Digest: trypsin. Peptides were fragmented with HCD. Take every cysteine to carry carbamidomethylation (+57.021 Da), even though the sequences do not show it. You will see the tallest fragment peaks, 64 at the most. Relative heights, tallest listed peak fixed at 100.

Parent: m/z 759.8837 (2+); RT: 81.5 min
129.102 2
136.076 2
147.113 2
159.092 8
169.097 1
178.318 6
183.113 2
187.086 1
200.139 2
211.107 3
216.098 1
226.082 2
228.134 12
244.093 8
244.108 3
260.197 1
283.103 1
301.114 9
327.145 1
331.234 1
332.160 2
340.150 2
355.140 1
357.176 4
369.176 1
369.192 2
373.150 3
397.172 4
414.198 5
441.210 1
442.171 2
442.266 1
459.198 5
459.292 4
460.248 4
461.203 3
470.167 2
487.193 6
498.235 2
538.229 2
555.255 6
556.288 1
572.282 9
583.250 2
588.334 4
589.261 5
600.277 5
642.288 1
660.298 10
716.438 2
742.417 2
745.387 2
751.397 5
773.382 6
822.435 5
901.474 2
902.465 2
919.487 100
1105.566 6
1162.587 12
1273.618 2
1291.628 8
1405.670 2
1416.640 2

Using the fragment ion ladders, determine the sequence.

Precursor neutral mass is 1517.753 Da (m/z 759.8837, charge state 2+).

y series | from C-terminus | start H2O + H+ (19.018):
y1 147.113: +128.095 = K
y2 260.197: +113.084 = L/I
y3 331.234: +71.037 = A
y4 459.292: +128.058 = Q
y5 588.334: +129.042 = E
y6 751.397: +163.063 = Y
y7 822.435: +71.038 = A
y8 919.487: +97.052 = P
y9 1105.566: +186.079 = W
y10 1162.587: +57.021 = G
y11 1291.628: +129.041 = E
y12 1405.670: +114.042 = N
Difference between MH+ and the last y ion: 113.09 = L/I

b series read N-terminus first; origin at a proton (1.007):
b2 228.134: +227.127 = tentatively A + R, or L/I + N, or Q + V, order unknown
b3 357.176: +129.042 = E
b4 414.198: +57.022 = G
b5 600.277: +186.079 = W

The peptide comes out as INEGWPAYEQALK, calculated mass 1517.751 Da. The masses do not tell L from I, so that choice is not read from the ladders.

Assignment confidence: very strong
Ions assigned: y1 (147.11); y2 (260.20); y3 (331.23); y4 (459.29); y5 (588.33); y6 (751.40); y7 (822.44); y8 (919.49); y8++ (460.25); y9 (1105.57); y10 (1162.59); y11 (1291.63); y12 (1405.67); b2 (228.13); b3 (357.18); b4 (414.20); b5 (600.28); y1-H2O (129.10); y4-NH3 (442.27); y8-H2O (901.47); y8-NH3 (902.47); y11-H2O (1273.62); b2-NH3 (211.11); b3-NH3 (340.15); b4-NH3 (397.17); b5-NH3 (583.25); a2 (200.14); a5 (572.28); internal PA (169.10); internal NE-CO (216.10); internal NE-H2O (226.08); internal NE (244.09); internal GW (244.11); internal NEG-H2O (283.10); internal NEG (301.11); internal PAY (332.16); internal EGW-H2O (355.14); internal EGW (373.15); internal PAYE (461.20); internal NEGW (487.19); internal PAYEQ (589.26); internal PAYEQA (660.30); imm Y (136.08); imm W (159.09)